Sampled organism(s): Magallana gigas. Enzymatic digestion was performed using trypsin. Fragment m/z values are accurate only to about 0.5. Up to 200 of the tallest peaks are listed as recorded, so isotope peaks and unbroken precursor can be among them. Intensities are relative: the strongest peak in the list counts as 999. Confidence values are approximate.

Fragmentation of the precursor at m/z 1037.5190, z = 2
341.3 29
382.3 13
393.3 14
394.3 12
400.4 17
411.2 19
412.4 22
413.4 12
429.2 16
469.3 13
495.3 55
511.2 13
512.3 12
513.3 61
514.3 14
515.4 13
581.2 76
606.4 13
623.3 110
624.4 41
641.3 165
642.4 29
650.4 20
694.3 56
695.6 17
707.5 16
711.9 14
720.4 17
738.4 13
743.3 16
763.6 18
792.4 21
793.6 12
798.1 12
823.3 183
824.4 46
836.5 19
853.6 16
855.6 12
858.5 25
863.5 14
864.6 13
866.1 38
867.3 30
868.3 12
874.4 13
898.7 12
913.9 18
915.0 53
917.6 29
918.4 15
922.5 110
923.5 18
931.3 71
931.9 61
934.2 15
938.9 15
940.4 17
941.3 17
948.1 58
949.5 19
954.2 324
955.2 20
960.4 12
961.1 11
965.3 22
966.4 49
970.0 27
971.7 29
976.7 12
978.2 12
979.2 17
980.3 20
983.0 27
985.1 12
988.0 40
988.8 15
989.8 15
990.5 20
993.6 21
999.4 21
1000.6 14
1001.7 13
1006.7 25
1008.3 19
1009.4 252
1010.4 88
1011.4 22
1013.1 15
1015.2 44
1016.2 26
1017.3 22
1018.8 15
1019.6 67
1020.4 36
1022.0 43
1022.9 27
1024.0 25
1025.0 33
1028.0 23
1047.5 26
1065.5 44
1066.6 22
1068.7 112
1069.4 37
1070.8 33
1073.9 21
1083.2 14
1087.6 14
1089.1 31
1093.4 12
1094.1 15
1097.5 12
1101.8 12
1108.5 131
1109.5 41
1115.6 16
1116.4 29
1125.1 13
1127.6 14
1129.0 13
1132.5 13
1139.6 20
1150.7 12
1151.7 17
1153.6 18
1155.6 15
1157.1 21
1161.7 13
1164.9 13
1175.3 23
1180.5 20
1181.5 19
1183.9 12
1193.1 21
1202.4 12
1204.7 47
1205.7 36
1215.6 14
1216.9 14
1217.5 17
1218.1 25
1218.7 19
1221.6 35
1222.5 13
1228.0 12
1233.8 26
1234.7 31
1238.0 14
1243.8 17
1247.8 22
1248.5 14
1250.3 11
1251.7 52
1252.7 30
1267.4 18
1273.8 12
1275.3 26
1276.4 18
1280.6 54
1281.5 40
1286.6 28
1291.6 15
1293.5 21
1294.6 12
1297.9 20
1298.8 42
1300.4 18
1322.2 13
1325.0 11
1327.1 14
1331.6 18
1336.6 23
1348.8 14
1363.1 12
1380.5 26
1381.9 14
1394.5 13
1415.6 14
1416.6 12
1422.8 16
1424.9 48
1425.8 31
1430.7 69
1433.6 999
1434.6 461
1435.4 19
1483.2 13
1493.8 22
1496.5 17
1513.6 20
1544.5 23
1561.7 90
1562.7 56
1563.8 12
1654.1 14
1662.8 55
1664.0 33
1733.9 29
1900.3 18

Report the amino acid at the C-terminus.
Arginine, written R.

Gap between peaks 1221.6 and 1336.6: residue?
With a residue mass of 115.0, aspartate (D) matches the gap of 115.0.

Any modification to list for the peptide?
Modified: yes (carbamidomethylation on C15).

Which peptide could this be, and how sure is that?
VIQATQPDIVSVELC[Carbamidomethyl]MDR 99%

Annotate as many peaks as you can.
b3 (341.3) | b4 (412.4) | b5-H2O (495.3) | b5 (513.3) | b5 isotope (514.3) | y4 (581.2) | b6-H2O (623.3) | b6 (641.3) | b6 isotope (642.4) | y5 (694.3) | y6 (823.3) | y6 isotope (824.4) | y7 or y16-H2O++ (922.5) | b9 (966.4) | y17++ (988.0) | y8 (1009.4) | y8 isotope (1010.4) | b10-H2O (1047.5) | b10 (1065.5) | b10 isotope (1066.6) | y9 (1108.5) | y9 isotope (1109.5) | y10 (1221.6) | y10 isotope (1222.5) | b12-NH3 (1234.7) | b12 (1251.7) | b12 isotope (1252.7) | y11 (1336.6) | y12 (1433.6) | y12 isotope (1434.6) | b14 (1493.8) | y13 (1561.7) | y13 isotope (1562.7) | y14 (1662.8) | y14 isotope (1664.0) | y15 (1733.9)

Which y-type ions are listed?
y4, y5, y6, y8, y9, y10, y11, y12, y13, y14, y15 and y17.